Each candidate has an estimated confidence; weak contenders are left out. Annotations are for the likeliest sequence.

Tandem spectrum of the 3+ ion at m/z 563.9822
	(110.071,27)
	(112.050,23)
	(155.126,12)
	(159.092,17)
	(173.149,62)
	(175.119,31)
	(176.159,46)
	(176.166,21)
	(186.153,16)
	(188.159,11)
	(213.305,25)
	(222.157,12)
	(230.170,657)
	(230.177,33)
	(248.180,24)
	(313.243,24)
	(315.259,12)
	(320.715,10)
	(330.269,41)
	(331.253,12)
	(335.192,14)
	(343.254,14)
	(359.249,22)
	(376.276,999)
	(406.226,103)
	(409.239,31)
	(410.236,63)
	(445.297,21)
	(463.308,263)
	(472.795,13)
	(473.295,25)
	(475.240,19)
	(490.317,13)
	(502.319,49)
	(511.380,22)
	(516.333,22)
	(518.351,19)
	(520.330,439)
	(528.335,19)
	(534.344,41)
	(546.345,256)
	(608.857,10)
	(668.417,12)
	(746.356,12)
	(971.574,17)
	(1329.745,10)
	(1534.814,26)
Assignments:
y1+ +R	175.119
y3+ +NW	475.240
y6+ +VGD	746.356
b1+ +[TMT6plex]-I	343.254
b4++ +K[TMT6plex]ED	472.795
b8+	1329.745
a1+	315.259
immonium W	159.092
intact tag	230.170
Ranked matches:
1) [TMT6plex]-IK[TMT6plex]EDVGDNWR (high, 90%)
Formula: C69[13C]8H122N18[15N]2O22
Calculated mass: 1688.9252 Da
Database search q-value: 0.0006
From protein: Protein Hook homolog 1 (HOOK1, Q9UJC3)
Position in protein: 63-72
Species: Homo sapiens
Order not shown by the fragments: K2-D4, V5-D7

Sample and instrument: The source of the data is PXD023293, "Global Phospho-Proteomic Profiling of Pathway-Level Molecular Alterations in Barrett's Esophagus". The sample was sourced from Homo sapiens. Protease used: trypsin. Data acquired on Q Exactive HF-X. Fragments with a clear isotope pattern were recalculated as singly charged ions.